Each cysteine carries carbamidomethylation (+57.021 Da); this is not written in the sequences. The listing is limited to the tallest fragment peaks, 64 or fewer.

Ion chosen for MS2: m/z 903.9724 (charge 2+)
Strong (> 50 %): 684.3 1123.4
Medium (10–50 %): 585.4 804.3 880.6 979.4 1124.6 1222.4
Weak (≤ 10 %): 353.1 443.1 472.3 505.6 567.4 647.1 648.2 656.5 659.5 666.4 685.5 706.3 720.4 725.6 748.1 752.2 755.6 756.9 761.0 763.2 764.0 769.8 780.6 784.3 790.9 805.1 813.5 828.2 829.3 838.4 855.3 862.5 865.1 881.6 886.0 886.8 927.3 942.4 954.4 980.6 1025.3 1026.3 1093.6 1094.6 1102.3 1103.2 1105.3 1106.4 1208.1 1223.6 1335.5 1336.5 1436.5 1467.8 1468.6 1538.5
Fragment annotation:
1123.4,y(10)
684.3,b(6)
1124.6,y(10)+i
1222.4,y(11)
880.6,b(8)
979.4,b(9)
804.3,b(15)-H2O^2
585.4,b(5)
813.5,b(15)^2
666.4,b(6)-H2O
828.2,y(7)
769.8,b(14)^2
1436.5,y(13)
1336.5,b(12)
1467.8,b(13)
927.3,y(8)
1105.3,y(10)-H2O
567.4,b(5)-H2O
980.6,b(9)+i
1093.6,b(10)
1538.5,b(14)
881.6,b(8)+i
1468.6,b(13)+i
1094.6,b(10)+i
829.3,y(7)+i
Best hit: KLETIVPVVNDQMASY [0.99]
Modified residues: none
Chemical formula: C80H131N19O26S
Mass error: +3.8 ppm
Share of listed intensity explained: 79%
Backbone bonds with an ion: 10 of 15
Source protein: Adenylosuccinate synthetase (purA, A0A5D0WUW0)
Protein positions: 156-171
Specificity: one end was not made by the enzyme

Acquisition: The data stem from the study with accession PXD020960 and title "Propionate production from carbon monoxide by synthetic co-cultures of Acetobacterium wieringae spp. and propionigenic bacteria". Organisms in this study: Acetobacterium wieringae and Anaerotignum neopropionicum DSM 3847. Sample details: strain: Acetobacterium wieringae strain JM + Anaerotignum neopropionicum DSM 3847; material: cell pellet; treatment: carbon monoxide with 20 mM acetate; medium: basal medium with 1 mM formate, 0.1 g/L yeast extract, 20 mM acetate, CO/N2/CO2 (50:30:20) headspace; time: day 15; extract: SDS lysate, in-gel trypsin digest; fraction: gel slice 2. Protease used: trypsin. Fragmentation was carried out by CID, with LTQ Orbitrap as the instrument. Fragments were measured at unit resolution, so match them within 0.5 m/z.